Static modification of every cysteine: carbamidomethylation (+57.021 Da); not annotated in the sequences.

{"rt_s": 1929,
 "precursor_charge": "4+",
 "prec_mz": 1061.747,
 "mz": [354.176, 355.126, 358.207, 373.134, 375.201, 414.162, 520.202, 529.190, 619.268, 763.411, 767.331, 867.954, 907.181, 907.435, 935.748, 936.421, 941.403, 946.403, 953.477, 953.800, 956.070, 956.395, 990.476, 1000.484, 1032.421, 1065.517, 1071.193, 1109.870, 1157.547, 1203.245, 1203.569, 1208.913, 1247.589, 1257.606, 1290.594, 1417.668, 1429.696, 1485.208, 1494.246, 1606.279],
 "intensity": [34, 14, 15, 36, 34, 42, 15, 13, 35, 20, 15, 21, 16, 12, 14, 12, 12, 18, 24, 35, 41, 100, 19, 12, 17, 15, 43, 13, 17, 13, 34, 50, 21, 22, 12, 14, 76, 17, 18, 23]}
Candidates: {"VFQEDPNSDPQQPTFSLTAHLHQAHSQDVNCVAWNPK as its M+1 isotope": "weak"}
Fragment annotation: y25++ (1429.70); y32+++ (1208.91); y28+++ (1071.19); internal DPNS (414.16); internal QED (373.13); b5+ (619.27); internal PQQ (354.18); b3+ (375.20); y25+++ (953.48); y28++ (1606.28); y26-NH3++ (1485.21); b9+ (1032.42); internal FQED (520.20); y3+ (358.21); y12+ (1417.67); internal QED-H2O (355.13)

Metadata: Species sampled: Homo sapiens. The sample: run type: fraction series; strain: Hep3B; material: cells; health: hepatocellular carcinoma; method: Q Exactive, data-dependent LC-MS/MS; fraction: fraction 10. Fragment ions were generated by HCD.